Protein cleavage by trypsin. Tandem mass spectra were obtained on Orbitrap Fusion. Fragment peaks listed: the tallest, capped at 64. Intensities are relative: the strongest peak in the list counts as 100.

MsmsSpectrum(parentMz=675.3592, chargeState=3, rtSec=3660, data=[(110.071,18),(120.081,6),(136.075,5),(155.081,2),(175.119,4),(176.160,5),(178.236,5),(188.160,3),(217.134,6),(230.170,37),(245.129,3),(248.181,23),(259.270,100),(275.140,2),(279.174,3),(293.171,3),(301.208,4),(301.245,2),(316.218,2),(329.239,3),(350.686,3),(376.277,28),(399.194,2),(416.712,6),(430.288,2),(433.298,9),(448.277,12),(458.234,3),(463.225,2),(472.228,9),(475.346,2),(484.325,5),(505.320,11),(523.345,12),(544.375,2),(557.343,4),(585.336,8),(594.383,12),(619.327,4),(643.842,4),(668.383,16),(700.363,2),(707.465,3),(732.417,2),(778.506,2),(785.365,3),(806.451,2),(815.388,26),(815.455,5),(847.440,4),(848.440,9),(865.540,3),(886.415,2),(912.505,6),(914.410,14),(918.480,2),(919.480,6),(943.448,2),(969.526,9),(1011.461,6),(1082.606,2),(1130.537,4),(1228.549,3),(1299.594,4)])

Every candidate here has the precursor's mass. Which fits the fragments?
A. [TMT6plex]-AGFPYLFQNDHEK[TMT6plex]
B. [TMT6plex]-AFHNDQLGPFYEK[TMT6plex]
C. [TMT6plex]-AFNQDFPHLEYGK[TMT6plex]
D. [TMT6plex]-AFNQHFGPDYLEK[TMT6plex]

B, sequence [TMT6plex]-AFHNDQLGPFYEK[TMT6plex]. Matching b and y ions: 3 for A, 11 for B, 4 for C and 4 for D.

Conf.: high
Ions assigned: 230.170 whole tag, 376.277 y(1), 110.071 imm. H, 668.383 y(3), 448.277 b(2), 505.320 y(2), 969.526 y(6), 585.336 b(3), 912.505 y(5), 120.081 imm. F, 815.455 y(4), 136.075 imm. Y, 301.208 b(1), 557.343 a(3), 293.171 b(3)++, 399.194 b(5)-NH3++, 463.225 b(6)-NH3++, 1082.606 y(7)
Likely co-fragmented peptide: [TMT6plex]-HSSDEEPFSALAFK[TMT6plex] [z=3] - 523.345 y(2), 594.383 y(3), 707.465 y(4), 778.506 y(5), 785.365 b(5), 865.540 y(6), 914.410 b(6), 1011.461 b(7)